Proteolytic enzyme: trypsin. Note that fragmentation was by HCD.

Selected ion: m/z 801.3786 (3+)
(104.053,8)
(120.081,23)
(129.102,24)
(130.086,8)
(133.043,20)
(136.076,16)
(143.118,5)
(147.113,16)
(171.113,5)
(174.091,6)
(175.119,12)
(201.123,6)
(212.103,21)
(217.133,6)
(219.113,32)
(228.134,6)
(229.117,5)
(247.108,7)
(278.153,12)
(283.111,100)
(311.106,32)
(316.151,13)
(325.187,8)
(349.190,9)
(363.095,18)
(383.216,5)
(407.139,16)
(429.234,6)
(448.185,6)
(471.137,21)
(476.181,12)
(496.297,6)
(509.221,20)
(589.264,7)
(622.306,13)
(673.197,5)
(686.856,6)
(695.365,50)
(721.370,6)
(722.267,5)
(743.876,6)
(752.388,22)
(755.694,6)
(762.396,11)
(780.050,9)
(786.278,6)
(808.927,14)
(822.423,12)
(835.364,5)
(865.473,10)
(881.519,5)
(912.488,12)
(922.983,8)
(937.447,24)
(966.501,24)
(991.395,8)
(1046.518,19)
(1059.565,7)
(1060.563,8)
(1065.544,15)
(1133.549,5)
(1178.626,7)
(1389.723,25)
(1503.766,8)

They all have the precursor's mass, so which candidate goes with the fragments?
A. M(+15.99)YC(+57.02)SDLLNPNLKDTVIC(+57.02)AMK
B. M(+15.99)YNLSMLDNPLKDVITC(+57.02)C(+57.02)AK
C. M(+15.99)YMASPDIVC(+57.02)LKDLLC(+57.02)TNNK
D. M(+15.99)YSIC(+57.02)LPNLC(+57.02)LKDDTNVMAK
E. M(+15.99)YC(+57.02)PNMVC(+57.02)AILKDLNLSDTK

Candidate A: M(+15.99)YC(+57.02)SDLLNPNLKDTVIC(+57.02)AMK. Matches (b and y ions) = 23 for A, 3 for B, 3 for C, 4 for D and 5 for E.

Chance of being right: 0.99
Peak identities: a2 = 283.11 | y12^2 = 695.37 | b2 = 311.11 | y12 = 1389.72 | y8 = 937.45 | y1-H2O = 129.10 | y17^2 = 966.50 | y13^2 = 752.39 | internal NP = 212.10 | b3 = 471.14 | y4 = 509.22 | imm C(cam) = 133.04 | y18^2 = 1046.52 | internal C(+57.02)SD = 363.10 | imm Y = 136.08 | b3-CH4SO = 407.14 | y1 = 147.11 | y9 = 1065.54 | y14^2 = 808.93 | internal SDL = 316.15 | y5 = 622.31 | y2 = 278.15 | y7 = 822.42 | internal C(+57.02)SDL = 476.18 | y15^2 = 865.47 | y3 = 349.19 | prec-CH4SO^3 = 780.05 | y16^2 = 922.98 | internal LNP = 325.19 | y13 = 1503.77 | y1-NH3 = 130.09 | imm M = 104.05 | y10 = 1178.63 | b2-CH4SO = 247.11 | y12-NH3^2 = 686.86 | y6 = 721.37 | b6 = 786.28 | internal TV = 201.12 | internal SDLL = 429.23 | y13-NH3^2 = 743.88 | internal LN = 228.13 | internal DL = 229.12 | b5 = 673.20 | b7-CH4SO = 835.36